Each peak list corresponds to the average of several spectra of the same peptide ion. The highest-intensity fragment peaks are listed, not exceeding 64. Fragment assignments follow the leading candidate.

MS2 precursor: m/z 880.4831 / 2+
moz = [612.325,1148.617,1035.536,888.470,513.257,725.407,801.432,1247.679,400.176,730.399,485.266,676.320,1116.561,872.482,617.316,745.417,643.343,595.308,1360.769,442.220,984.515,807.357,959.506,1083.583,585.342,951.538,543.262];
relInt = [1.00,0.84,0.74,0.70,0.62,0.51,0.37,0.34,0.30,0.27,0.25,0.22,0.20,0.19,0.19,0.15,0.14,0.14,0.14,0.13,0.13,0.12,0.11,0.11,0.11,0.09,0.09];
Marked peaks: b4 at 400.176, int(EAQL) at 442.220, y4-NH3 at 485.266, b5 at 513.257, b6-NH3 at 595.308, b6 at 612.325, y5 at 617.316, b7 at 725.407, y6 at 730.399, y7 at 801.432, b8 at 872.482, y8 at 888.470, b9 at 959.506, y9 at 1035.536, y10 at 1148.617, y11 at 1247.679, y12 at 1360.769
Peptide: AEAQLVIFSAIDDLVR (99%)
Modifications: none
Monoisotopic mass: 1758.9516 Da
Share of listed intensity explained: 83%
Order not shown by the fragments: A1-Q4, D12-R16

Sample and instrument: Species of origin: Zea mays. MS/MS fragmentation: CID.